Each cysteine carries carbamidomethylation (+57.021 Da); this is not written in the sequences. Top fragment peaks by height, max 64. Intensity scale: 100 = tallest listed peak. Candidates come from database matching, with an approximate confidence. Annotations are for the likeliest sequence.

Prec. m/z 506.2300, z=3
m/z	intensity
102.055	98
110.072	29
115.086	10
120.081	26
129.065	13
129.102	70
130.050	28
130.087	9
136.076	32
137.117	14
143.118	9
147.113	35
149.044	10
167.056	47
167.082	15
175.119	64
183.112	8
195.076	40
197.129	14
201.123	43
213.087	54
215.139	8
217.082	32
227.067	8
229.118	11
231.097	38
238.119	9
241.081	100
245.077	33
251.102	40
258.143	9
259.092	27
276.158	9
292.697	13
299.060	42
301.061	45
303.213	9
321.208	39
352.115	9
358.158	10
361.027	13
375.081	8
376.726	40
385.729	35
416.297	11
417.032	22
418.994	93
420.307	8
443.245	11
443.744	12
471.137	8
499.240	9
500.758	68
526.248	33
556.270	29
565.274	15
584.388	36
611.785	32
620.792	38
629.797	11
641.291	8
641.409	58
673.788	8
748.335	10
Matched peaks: 175.12 y1 +R | 303.21 y2 +K | 416.30 y3 +L | 584.39 y5 +PA | 292.70 y5(2+) | 641.41 y6 +G | 321.21 y6(2+) | 385.73 y7(2+) +E | 443.25 y8(2+) +D | 500.76 y9(2+) +D | 565.27 y10(2+) +E | 629.80 y11(2+) +E | 259.09 b2 +EE | 376.73 y7-18(2+) | 556.27 y10-18(2+) | 620.79 y11-18(2+) | 241.08 b2-18 | 102.06 a1 | 231.10 a2 | 217.08 int. ED-28 | 227.07 int. ED-18 | 245.08 int. ED | 443.74 y8(2+) iso1
Best hit: EEEEDDEGPALKR
Chance of being right: 99%
Modified residues: none | Calculated monoisotopic mass: 1515.6689 Da | Mass error: -0.5 ppm | Cleavages seen: 10 of 12 | Protein: Parathymosin (PTMS, P20962) | Organism: Homo sapiens | Observed mass: 1515.668 Da | Stretches of unproven order: P9-A10

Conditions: The sample originates from Homo sapiens. Conditions of this sample: material: prostate tissue, FFPE radical prostatectomy; method: Super-SILAC spike-in standard, Q Exactive; extract: whole cell protein extract, FASP digest, SAX fractionation. Fragmentation used: HCD.